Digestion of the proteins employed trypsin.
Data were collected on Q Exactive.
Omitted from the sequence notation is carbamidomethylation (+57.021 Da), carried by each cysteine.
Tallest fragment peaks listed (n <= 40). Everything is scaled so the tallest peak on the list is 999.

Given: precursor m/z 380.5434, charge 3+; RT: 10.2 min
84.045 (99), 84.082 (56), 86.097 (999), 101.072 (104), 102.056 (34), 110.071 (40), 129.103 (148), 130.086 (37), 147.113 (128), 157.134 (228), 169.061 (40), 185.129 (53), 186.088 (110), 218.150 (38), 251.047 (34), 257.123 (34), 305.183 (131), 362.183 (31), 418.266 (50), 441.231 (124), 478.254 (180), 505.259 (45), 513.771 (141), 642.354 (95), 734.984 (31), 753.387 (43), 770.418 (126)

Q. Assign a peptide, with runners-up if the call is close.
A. LAGQQSHISAK
Estimated confidence: confident, 99%

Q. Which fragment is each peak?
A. 84.045 immonium Q-17; 84.082 immonium K-17; 86.097 immonium L/I; 101.072 immonium Q; 110.071 immonium H; 129.103 y1-18; 130.086 y1-17; 147.113 y1; 157.134 a2; 185.129 b2; 186.088 internal GQ; 218.150 y2; 257.123 internal QQ; 305.183 y3; 418.266 y4; 441.231 y8-17(2+); 478.254 y9(2+); 505.259 y10-17(2+); 513.771 y10(2+); 642.354 y6; 753.387 y7-17; 770.418 y7

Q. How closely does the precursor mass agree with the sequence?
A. Against the calculated m/z of 380.5438, the error is -1.0 ppm.

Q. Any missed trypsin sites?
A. Zero missed sites.

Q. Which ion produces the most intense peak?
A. The ion at m/z 86.097 is immonium L/I, corresponding to the immonium ion of leucine or isoleucine.

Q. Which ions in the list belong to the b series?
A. b2.